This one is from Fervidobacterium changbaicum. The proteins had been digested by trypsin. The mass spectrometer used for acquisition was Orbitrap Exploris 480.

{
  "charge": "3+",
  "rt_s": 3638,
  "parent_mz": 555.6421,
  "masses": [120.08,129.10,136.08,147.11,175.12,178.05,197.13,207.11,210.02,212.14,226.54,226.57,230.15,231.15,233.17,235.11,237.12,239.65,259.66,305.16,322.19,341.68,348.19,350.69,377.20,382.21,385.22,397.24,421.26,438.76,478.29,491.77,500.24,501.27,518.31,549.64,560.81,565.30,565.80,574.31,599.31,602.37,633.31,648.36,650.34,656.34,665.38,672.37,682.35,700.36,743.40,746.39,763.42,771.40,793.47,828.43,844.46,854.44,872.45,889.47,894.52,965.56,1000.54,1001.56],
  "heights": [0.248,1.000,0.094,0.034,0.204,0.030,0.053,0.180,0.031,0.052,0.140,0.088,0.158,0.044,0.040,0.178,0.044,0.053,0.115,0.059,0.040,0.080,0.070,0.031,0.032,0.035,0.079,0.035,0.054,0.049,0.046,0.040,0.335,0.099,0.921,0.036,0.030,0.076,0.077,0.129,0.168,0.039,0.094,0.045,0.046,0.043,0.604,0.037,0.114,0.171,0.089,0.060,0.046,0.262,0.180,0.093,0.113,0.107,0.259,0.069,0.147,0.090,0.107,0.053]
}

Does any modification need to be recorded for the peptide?
None to report.

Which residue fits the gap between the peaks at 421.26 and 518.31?
With a residue mass of 97.05, proline (P) matches the gap of 97.05.

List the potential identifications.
{"RLDDVTATKFPVFR": "confident"}

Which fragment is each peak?
120.08 [Imm-F] | 175.12 [y1] | 197.13 [int. PV] | 212.14 [int. TK-H2O] | 230.15 [int. TK] | 259.66 [y4 2+] | 305.16 [y2-NH3] | 322.19 [y2] | 341.68 [b6-H2O 2+] | 350.69 [b6 2+] | 377.20 [b7-H2O 2+] | 385.22 [b3] | 397.24 [y6 2+] | 421.26 [y3] | 438.76 [y7-H2O 2+] | 491.77 [b9-H2O 2+] | 500.24 [b4] | 518.31 [y4] | 549.64 [parent-H2O 3+] | 565.30 [b10-H2O 2+] | 565.80 [b10-H2O 2+ M+1] | 574.31 [b10 2+] | 599.31 [b5] | 648.36 [y5-NH3] | 665.38 [y5] | 672.37 [b12 2+] | 682.35 [b6-H2O] | 700.36 [b6] | 743.40 [a7] | 746.39 [y13-NH3 2+] | 771.40 [b7] | 793.47 [y6] | 844.46 [a8] | 854.44 [b8-H2O] | 872.45 [b8] | 894.52 [y7] | 965.56 [y8] | 1000.54 [b9]

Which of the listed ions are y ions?
y1, y2, y3, y4, y5, y6, y7 and y8.